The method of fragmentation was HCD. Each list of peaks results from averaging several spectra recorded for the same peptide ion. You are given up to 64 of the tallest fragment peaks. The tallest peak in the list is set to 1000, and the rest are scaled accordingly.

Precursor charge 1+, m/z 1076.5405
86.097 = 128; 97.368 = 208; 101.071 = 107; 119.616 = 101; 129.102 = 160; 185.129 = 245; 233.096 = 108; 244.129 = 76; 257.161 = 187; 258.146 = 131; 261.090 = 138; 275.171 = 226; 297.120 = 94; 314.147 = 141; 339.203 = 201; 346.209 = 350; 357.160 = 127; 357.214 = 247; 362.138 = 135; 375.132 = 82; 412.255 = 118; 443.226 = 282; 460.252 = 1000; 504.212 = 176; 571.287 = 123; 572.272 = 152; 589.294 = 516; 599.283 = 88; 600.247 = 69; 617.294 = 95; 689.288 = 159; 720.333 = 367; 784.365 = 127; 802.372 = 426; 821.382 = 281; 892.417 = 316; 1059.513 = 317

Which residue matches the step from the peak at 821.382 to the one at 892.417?
gap=71.035; residue=alanine (A); residue mass=71.037

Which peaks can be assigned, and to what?
86.097 = immonium L/I, 101.071 = immonium Q, 129.102 = y1-H2O, 185.129 = b2, 233.096 = int TM, 244.129 = int AAT, 257.161 = y2-H2O, 261.090 = int ME, 275.171 = y2, 314.147 = int NAQ, 346.209 = y3, 357.214 = b4, 362.138 = int TME, 375.132 = int MEN, 460.252 = y4, 571.287 = y5-H2O, 572.272 = y5-NH3, 589.294 = y5, 599.283 = b6-H2O, 617.294 = b6, 720.333 = y6, 784.365 = b8-H2O, 802.372 = b8, 821.382 = y7, 892.417 = y8, 1059.513 = precursor-NH3

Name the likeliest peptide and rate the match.
IAATMENAQK (0.99)